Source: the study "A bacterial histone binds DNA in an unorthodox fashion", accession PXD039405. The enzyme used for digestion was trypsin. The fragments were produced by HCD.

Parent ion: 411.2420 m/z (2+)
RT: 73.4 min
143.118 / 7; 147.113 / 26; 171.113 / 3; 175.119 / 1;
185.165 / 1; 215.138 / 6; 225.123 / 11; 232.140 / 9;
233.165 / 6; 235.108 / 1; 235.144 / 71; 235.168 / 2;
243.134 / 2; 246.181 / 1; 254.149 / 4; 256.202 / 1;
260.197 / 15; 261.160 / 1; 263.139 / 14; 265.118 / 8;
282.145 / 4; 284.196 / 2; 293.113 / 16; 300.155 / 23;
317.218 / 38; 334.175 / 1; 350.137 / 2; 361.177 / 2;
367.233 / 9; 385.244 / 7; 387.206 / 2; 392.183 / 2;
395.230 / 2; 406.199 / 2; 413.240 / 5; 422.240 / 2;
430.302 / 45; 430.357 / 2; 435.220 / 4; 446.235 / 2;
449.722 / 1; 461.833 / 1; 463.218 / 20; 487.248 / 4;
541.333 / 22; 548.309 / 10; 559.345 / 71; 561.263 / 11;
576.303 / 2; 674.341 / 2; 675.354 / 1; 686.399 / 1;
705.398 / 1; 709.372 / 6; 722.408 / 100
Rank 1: VYELGIK
Assignment confidence: 0.99
Elemental formula: C39H64N8O11; Mass error: -0.0 ppm; Intensity explained: 83%; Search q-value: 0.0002; Measured neutral mass: 820.469 Da; Order not fixed by the main ion series: none
Annotated peaks: 147.11 [y1]; 260.20 [y2]; 317.22 [y3]; 430.30 [y4]; 559.35 [y5]; 722.41 [y6]; 263.14 [b2]; 392.18 [b3]; 541.33 [y5-H2O]; 235.14 [a2]; 143.12 [internal LG-CO]; 171.11 [internal LG]; 215.14 [internal EL-CO]; 225.12 [internal EL-H2O]; 243.13 [internal EL]; 265.12 [internal YE-CO]; 282.15 [internal ELG-H2O]; 284.20 [internal LGI]; 293.11 [internal YE]; 300.16 [internal ELG]; 406.20 [internal YEL]; 413.24 [internal ELGI]; 463.22 [internal YELG]